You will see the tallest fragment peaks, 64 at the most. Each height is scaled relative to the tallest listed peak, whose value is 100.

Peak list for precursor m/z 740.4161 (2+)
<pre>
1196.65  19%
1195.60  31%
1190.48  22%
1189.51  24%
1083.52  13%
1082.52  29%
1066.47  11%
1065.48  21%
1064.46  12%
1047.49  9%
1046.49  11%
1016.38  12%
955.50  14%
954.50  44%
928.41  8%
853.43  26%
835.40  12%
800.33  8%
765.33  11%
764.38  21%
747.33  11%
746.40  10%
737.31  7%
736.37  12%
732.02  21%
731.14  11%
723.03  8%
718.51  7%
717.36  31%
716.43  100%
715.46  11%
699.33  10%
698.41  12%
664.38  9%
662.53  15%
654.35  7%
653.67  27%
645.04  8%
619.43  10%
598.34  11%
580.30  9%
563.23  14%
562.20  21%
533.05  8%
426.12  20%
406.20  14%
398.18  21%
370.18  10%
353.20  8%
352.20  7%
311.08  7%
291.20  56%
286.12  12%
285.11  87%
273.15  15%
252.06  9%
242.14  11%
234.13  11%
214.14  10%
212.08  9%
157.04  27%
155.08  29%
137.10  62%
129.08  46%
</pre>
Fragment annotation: 155.08 (y_1 +K[Label:13C(6)15N(2)]) | 291.20 (y_2 +K[Label:13C(6)15N(2)]) | 406.20 (y_3 +D) | 619.43 (y_5 +NV) | 716.43 (y_6 +P) | 853.43 (y_7 +H) | 954.50 (y_8 +T) | 1082.52 (y_9 +Q) | 1195.60 (y_10 +L) | 598.34 (y_10^2) | 662.53 (y_11^2 +Q) | 157.04 (b_2 +GV) | 285.11 (b_3 +Q) | 398.18 (b_4 +L) | 764.38 (b_7 +QTH) | 1189.51 (b_11) | 137.10 (y_1-H2O) | 273.15 (y_2-H2O) | 698.41 (y_6-H2O) | 835.40 (y_7-H2O) | 1065.48 (y_9-NH3) | 746.40 (b_7-H2O) | 747.33 (b_7-NH3) | 129.08 (a_2) | 370.18 (a_4) | 736.37 (a_7) | 1046.49 (a_10) | 717.36 (y_6 13C) | 765.33 (b_7 13C) | 955.50 (y_8 13C) | 1066.47 (y_9-NH3 13C) | 1083.52 (y_9 13C) | 1190.48 (b_11 13C) | 1196.65 (y_10 13C)
Possible sequences:
1. GVQLQTHPNVDK[Label:13C(6)15N(2)]K[Label:13C(6)15N(2)], almost certain, 99%
Modified residues: a heavy SILAC label on K12 and a heavy SILAC label on K13; Explained intensity: 73%; Cleavages seen: 10 of 12; Observed mass: 1478.818 Da

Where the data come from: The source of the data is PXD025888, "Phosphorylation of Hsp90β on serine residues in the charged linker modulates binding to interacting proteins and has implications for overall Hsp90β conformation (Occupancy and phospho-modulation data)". The sample derives from Homo sapiens. MS instrument: Orbitrap Fusion. MS2 resolution: low (0.5 m/z tolerance).